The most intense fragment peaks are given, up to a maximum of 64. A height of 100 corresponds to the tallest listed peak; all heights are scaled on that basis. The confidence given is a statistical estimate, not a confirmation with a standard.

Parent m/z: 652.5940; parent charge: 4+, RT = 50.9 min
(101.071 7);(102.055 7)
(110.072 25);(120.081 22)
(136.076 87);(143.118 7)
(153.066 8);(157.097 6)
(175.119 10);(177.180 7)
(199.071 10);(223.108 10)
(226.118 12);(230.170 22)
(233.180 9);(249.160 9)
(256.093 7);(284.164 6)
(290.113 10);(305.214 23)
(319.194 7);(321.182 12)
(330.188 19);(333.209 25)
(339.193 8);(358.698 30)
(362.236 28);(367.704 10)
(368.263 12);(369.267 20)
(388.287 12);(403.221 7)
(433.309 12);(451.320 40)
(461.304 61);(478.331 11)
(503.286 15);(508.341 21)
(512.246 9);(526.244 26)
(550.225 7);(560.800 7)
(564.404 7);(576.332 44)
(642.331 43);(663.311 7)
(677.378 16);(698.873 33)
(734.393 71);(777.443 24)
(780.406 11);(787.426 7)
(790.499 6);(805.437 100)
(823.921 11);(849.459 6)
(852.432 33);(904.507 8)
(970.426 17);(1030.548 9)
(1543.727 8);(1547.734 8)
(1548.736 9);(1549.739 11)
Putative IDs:
#1 [TMTpro]-GVN[Deamidated]TGAVGSYIYDRDPEGK[TMTpro] | 0.99
PTMs: a TMTpro tag on the N-terminus, deamidation on N3 and a TMTpro tag on K19; Elemental formula: C102[13C]14H181N25[15N]4O38; Intensity explained: 62%; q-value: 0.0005; Protein: Cysteine-rich protein 2 (CRIP2, P52943); Protein positions: 187-205; Organism: Homo sapiens; Precursor neutral mass: 2606.347 Da
Annotated peaks: 805.437 = b6, 136.076 = imm. Y, 734.393 = b5, 461.304 = b2, 576.332 = b3, 642.331 = y8++, 451.320 = y1, 852.432 = y12++, 698.873 = y9++, 362.236 = b1, 777.443 = a6, 305.214 = whole tag, 508.341 = y2, 677.378 = b4, 503.286 = y6++, 433.309 = a2, 780.406 = y10++, 823.921 = y11++, 1030.548 = b9-H2O, 904.507 = b7, 102.055 = imm. E, 787.426 = b6-H2O, 550.225 = internal YDRD, 560.800 = y7++, 319.194 = y3++, 157.097 = internal VG, 849.459 = y5

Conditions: The sample was obtained from Homo sapiens. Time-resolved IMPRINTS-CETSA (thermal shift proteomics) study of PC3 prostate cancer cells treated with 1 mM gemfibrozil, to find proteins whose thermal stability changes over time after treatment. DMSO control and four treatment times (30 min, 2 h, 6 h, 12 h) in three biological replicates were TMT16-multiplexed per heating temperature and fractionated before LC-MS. Recorded for this sample: strain: PC3; fraction: 7. Digest: trypsin. Which instrument and fragmentation? Q Exactive and HCD.